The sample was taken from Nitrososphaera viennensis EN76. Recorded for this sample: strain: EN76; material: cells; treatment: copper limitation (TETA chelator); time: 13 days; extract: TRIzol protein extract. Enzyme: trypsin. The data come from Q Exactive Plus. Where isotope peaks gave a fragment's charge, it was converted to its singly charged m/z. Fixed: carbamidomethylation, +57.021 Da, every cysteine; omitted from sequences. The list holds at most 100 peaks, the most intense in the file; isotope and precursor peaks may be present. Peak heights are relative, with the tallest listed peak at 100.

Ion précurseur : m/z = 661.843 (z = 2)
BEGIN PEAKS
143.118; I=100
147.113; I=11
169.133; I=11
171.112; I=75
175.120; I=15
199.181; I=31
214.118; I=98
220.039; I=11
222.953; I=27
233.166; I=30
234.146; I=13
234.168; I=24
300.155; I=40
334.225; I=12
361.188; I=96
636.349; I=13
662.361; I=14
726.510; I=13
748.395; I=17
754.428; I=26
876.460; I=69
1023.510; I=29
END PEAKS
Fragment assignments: 147.113: y1 +K, 748.395: y7, 876.460: y9 +GA, 171.112: b2 +AV, 300.155: b3 +E, 143.118: a2
Best candidate: AVEFGACSGAILK (confidence 0.90)
Modified residues: only the fixed ones | Calculated mass: 1321.6700 Da | Source protein: Enolase (eno, A0A060HIS3) | Location: 320-332 | Taxon: Nitrososphaera viennensis | Order taken from the database: A1-V2, G5-A6, C7-L12